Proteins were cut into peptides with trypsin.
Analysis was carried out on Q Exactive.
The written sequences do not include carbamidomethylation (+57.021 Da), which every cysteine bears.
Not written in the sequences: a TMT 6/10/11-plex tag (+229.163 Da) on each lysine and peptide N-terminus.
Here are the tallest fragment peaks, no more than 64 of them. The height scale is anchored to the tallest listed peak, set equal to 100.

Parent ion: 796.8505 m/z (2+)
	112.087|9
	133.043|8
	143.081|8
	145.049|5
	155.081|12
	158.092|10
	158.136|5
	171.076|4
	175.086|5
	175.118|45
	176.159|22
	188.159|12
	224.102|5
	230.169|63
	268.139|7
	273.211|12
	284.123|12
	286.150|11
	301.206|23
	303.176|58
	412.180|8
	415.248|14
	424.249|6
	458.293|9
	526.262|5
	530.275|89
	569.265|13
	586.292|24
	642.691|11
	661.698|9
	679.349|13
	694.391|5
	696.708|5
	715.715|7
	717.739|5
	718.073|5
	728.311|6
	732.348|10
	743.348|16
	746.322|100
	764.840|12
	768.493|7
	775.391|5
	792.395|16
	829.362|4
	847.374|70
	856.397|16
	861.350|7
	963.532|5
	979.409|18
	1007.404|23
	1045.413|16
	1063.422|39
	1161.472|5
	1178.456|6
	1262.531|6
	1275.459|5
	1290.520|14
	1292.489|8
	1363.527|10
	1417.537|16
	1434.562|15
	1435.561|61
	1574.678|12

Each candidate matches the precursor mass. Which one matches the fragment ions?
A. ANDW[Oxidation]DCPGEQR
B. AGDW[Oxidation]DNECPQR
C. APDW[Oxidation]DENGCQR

A, sequence ANDW[Oxidation]DCPGEQR. Matches among the b and y ions: 16 for A, 5 for B and 5 for C.

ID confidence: 90%
Peak labels: 746.322 [y6+] | 530.275 [b3+] | 847.374 [b5+] | 230.169 [tag ion] | 303.176 [y2+] | 175.118 [y1+] | 1063.422 [y8+] | 586.292 [y5+] | 1007.404 [b6+] | 301.206 [b1+] | 979.409 [a6+] | 1045.413 [y8-H2O+] | 1290.520 [b9+] | 415.248 [b2+] | 569.265 [y5-NH3+] | 273.211 [a1+] | 284.123 [int(PGE)] | 155.081 [int(PG)] | 286.150 [y2-NH3+] | 732.348 [b4+] | 158.092 [y1-NH3+] | 112.087 [immonium R-NH3] | 1292.489 [y10+] | 133.043 [immonium C(cam)] | 412.180 [int(PGEQ)] | 861.350 [y7+] | 728.311 [y6-H2O+] | 1178.456 [y9+] | 1262.531 [a9+] | 1161.472 [b8+] | 1275.459 [y10-NH3+] | 829.362 [b5-H2O+]